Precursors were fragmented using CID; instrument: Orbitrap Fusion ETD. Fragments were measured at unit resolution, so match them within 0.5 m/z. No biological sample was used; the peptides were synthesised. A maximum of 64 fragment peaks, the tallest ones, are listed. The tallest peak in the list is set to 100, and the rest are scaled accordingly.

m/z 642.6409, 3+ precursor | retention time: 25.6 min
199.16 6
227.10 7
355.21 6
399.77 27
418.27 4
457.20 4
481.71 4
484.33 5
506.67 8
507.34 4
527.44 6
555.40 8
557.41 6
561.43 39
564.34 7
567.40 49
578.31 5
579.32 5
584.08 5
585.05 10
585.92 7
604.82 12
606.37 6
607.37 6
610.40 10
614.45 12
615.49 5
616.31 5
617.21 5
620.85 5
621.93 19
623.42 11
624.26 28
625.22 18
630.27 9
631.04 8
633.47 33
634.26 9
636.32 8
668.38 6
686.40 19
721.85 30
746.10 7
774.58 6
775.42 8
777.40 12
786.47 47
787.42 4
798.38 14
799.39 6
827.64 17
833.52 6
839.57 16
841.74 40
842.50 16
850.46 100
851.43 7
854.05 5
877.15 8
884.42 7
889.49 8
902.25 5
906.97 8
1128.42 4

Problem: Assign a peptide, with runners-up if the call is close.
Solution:
1. LLQEAEDDVDPGHSSSVK [0.99]

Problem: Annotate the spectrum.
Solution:
798.38 y8
399.77 y8++
457.20 y9++
506.67 y10++
564.34 y11++
621.93 y12++
686.40 y13++
721.85 y14++
786.47 y15++
850.46 y16++
567.40 y16+++
906.97 y17++
227.10 b2
355.21 b3
484.33 b4
1128.42 b10
777.40 y15-H2O++
199.16 a2

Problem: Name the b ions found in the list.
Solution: b2, b3, b4 and b10.

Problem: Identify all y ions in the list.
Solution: y8, y9, y10, y11, y12, y13, y14, y15, y16 and y17.

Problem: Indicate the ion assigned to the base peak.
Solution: The ion y16++ accounts for m/z 850.46: the last 16 residues (QEAEDDVDPGHSSSVK), charge 2+.